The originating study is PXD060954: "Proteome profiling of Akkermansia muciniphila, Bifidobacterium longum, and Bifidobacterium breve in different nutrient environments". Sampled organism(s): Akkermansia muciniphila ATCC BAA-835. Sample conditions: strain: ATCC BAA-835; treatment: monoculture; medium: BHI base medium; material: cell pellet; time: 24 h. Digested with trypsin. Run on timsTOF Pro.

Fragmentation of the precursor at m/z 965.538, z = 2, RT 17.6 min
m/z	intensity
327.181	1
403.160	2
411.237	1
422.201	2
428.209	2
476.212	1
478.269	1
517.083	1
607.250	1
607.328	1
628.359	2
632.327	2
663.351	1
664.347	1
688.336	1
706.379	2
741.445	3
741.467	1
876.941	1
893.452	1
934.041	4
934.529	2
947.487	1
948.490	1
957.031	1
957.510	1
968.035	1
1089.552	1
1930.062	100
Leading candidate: KIDSALLTM(+15.99)PVIGNVQSK
ID confidence: 60%
Observed mass: 1929.061 Da
Ion assignments: 628.359 = b6, 632.327 = y6, 741.445 = b7, 957.031 = prec-NH3^2+, 1930.062 = prec